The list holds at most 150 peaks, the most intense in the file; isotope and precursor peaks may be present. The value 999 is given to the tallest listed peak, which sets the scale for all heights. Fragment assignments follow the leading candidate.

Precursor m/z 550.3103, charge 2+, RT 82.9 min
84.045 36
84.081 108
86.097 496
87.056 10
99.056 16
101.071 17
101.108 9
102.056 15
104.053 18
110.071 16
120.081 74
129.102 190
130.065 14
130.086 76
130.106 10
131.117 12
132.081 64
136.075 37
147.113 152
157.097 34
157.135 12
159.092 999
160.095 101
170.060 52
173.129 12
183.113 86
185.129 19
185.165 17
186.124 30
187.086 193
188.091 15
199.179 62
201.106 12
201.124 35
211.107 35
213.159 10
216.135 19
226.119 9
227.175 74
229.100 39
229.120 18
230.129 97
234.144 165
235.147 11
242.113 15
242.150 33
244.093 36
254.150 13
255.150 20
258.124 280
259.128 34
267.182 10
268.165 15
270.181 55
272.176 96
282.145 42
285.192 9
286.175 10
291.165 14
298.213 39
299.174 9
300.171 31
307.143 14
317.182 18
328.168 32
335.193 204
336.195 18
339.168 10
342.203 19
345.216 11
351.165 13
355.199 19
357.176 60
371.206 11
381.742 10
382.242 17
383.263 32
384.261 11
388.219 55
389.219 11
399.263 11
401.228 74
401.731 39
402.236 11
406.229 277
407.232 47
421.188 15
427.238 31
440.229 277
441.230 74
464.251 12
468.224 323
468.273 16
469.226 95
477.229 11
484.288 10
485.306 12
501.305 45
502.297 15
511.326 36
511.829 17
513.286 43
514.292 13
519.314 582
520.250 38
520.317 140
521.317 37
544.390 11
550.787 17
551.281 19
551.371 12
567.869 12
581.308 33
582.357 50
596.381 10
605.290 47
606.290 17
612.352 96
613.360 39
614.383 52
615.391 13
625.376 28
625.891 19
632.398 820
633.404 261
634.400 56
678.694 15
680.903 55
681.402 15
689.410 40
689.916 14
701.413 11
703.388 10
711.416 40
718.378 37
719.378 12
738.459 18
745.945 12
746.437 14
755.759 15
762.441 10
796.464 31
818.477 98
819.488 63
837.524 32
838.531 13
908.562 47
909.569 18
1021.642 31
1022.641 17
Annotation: y1 147.113, y2 234.144, y3 335.193, y4 406.229, y5 519.314, y6 632.398, y7 818.477, b2 211.107, b3 282.145, b4 468.224, b5 581.308, y1-H2O 129.102, y1-NH3 130.086, y2-H2O 216.135, y3-H2O 317.182, y4-H2O 388.219, y5-H2O 501.305, y6-H2O 614.383, y7-NH3++ 401.228, a1 84.045, a2 183.113, a3 254.150, a4 440.229, int(LA-CO) 157.135, int(LA) 185.129, int(IL-CO) 199.179, int(IL) 227.175, int(AW-CO) 230.129, int(AW) 258.124, int(LAT-H2O) 268.165, int(WI-CO) 272.176, int(LAT) 286.175, int(ILA) 298.213, int(WI) 300.171, int(AWI) 371.206, int(ILAT) 399.263, int(AWIL) 484.288, imm K-NH3 84.081, imm L/I 86.097, imm Q 101.071, imm K 101.108, imm W 159.092, y1-H2O isotope 130.106, imm W isotope 160.095, y2 isotope 235.147, int(AW) isotope 259.128, y3 isotope 336.195, y4-H2O isotope 389.219, y7-NH3++ isotope 401.731, y7-NH3++ 2nd isotope 402.236, y4 isotope 407.232, a4 isotope 441.230, b4 isotope 469.226, y5 isotope 520.317, y5 2nd isotope 521.317, y6-H2O isotope 615.391, y6 isotope 633.404
Potential peptides:
* [-17.0265]-QVAWILATSK | 99%
Modifications: cyclisation to pyroglutamate on the N-terminus | Molecular formula: C52H82N12O14 | Calculated mass: 1098.6073 Da | Precursor mass error: -1.2 ppm | Matched intensity: 74% | Observed mass: 1098.606 Da | Residues whose order the peaks leave open: Q1-V2
Likely also present: GKVPMVVLQDILAVRPPQIK [z=4] - b2 186.124, b3 285.192, b4 382.242, y4 485.306, b5 513.286, y5 582.357, b6 612.352, y6 738.459, y8 908.562

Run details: The sample comes from Homo sapiens. The sample: strain: U2OS; treatment: hydroxyurea; time: 24 h; extract: His10-SUMO-2 conjugate purification (denaturing). Proteins were proteolysed with trypsin. Fragmentation by HCD.